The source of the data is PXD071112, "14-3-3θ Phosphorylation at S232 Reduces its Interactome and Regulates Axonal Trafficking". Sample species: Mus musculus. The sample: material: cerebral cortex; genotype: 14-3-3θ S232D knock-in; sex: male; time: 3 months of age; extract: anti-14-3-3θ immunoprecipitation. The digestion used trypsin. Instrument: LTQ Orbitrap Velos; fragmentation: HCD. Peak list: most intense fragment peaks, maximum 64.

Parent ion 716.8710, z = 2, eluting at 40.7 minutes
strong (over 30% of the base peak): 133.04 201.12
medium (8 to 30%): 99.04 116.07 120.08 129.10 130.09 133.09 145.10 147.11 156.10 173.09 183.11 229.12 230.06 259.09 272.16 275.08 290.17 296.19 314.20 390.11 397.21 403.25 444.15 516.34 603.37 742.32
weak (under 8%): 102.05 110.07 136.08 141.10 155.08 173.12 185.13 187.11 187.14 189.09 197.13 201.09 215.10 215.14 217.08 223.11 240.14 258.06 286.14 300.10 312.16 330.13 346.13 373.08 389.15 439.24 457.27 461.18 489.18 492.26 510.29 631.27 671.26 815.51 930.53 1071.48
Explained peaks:
- y1 +K, 147.11
- y2 +E[Methyl], 290.17
- y3 +L, 403.25
- y4 +L, 516.34
- y5 +S, 603.37
- y7 +VL, 815.51
- b2 +DI, 229.12
- b3 +C[Carbamidomethyl], 389.15
- y1-H2O, 129.10
- y1-NH3, 130.09
- y2-H2O, 272.16
- y8-NH3(2+), 457.27
- a2, 201.12
- int LSL-H2O, 296.19
- int LSL, 314.20
- int C[Carbamidomethyl]ND, 390.11
- immonium C(cam), 133.04
Best hit: DIC[Carbamidomethyl]NDVLSLLE[Methyl]K
Est. probability: 90%
Chemical formula: C61H105N15O22S
Error: -0.3 ppm
Explained intensity: 49%
Bond coverage: 8 of 11
From protein: 14-3-3 protein zeta/delta (Ywhaz, P63101)
Residues: 92-103
Organism: Mus musculus
Measured neutral mass: 1431.727 Da